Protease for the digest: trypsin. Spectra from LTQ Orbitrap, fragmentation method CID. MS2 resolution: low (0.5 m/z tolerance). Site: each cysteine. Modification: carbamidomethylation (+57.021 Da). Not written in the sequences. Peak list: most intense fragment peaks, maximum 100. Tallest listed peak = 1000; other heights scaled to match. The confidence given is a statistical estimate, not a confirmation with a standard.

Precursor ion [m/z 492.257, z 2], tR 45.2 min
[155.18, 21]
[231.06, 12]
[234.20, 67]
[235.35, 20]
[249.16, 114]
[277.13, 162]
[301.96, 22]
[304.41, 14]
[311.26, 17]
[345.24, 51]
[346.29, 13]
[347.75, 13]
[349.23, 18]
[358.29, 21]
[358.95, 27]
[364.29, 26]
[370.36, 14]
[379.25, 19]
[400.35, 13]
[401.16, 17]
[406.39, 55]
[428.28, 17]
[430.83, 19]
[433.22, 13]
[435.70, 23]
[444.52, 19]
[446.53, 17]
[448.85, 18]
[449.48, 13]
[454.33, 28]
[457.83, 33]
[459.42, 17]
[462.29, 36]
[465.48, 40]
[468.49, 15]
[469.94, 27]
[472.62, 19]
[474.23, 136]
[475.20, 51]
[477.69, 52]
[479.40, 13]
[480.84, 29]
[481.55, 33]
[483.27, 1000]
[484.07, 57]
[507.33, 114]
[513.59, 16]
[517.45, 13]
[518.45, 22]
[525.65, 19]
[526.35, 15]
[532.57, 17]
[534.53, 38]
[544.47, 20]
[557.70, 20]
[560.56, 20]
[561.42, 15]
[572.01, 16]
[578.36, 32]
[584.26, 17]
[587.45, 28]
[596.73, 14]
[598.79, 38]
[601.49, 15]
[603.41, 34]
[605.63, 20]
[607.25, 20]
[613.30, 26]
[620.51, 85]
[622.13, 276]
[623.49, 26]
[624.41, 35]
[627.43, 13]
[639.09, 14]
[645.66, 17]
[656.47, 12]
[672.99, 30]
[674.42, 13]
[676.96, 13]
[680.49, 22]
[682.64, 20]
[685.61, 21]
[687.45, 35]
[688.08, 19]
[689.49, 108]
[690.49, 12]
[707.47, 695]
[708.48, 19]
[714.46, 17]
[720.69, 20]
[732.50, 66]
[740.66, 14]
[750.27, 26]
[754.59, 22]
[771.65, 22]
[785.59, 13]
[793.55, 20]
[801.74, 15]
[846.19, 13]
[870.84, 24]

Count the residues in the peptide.
9 amino acid residues.

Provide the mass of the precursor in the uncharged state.
Neutral mass = 2 × (m/z − 1.00728) = 982.499 Da.

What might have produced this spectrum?
LYSITGDSK (confident)

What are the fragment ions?
y(2)	234.20
a(2)	249.16
b(2)	277.13
b(3)	364.29
y(4)	406.39
parent-H2O++	483.27
y(5)	507.33
b(5)	578.36
y(6)-NH3	603.41
y(6)	620.51
y(7)-H2O	689.49
y(7)-H2O M+1	690.49
y(7)	707.47
y(7) M+1	708.48
b(7)-H2O	732.50

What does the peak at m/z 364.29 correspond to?
mz=364.29; ion=b(3); description=the first 3 residues (LYS), charge 1+

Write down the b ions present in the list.
b2, b3 and b5.